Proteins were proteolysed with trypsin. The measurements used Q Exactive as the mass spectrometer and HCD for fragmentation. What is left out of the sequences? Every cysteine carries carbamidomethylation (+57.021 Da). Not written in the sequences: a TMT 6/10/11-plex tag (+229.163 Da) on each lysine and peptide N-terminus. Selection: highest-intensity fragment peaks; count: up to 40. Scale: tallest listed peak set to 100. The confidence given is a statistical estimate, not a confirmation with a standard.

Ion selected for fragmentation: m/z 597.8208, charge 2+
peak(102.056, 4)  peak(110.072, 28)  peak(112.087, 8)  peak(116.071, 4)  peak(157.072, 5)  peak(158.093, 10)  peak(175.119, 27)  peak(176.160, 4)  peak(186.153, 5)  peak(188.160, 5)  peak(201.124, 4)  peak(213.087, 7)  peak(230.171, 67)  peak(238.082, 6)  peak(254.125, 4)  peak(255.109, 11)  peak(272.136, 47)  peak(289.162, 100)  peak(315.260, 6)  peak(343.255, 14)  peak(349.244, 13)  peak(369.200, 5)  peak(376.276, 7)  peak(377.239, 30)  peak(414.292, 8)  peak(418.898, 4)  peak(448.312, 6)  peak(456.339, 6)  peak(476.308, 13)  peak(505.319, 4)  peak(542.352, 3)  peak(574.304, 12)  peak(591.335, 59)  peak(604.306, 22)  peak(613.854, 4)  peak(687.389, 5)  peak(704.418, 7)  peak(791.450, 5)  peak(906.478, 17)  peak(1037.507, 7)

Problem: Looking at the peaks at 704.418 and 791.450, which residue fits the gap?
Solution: Difference 87.032, in line with serine (S) (residue mass 87.032).

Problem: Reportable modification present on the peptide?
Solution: No modification to report.

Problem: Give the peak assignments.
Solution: y2 = 289.16; cleaved tag = 230.17; b3 = 591.34; y2-NH3 = 272.14; b1 = 377.24; y1 = 175.12; y5 = 604.31; b6 = 906.48; a1 = 349.24; b2 = 476.31; y1-NH3 = 158.09; imm(R-NH3) = 112.09; b4 = 704.42; a2 = 448.31; b5 = 791.45; int LS = 201.12

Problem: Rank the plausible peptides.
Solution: {"FVDLSDNR": 0.99}